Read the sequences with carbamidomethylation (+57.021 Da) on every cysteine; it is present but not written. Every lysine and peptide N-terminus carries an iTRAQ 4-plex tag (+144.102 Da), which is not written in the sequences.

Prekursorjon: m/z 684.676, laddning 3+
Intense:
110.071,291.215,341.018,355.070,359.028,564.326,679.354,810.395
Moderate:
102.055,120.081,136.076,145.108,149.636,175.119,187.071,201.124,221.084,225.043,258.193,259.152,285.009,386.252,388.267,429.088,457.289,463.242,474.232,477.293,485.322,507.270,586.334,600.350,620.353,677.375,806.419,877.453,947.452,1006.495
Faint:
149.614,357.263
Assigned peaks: immonium E 102.055 | immonium H 110.071 | immonium F 120.081 | whole tag 145.108 | int GE 187.071 | b1 259.152 | y1 291.215 | y6++ 474.232 | y2 477.293 | b3 507.270 | y3 564.326 | b4 620.353 | b5 677.375 | y4 679.354 | b6 806.419 | y5 810.395 | b7 877.453 | y6 947.452 | b8 1006.495
Peptide call: NTFLGEAEVHMDSWK
Probability correct: 0.99
Mods: only the fixed ones | Share of listed intensity explained: 54% | Bond coverage: 13 of 14 | Neutral mass: 2051.006 Da | Residues whose order the peaks leave open: T2-F3

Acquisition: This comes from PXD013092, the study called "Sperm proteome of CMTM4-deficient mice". Organism(s): Mus musculus. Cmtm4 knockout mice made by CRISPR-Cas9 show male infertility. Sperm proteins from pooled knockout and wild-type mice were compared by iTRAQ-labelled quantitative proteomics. Proteolysis was carried out with trypsin. Tandem mass spectra were obtained on Q Exactive.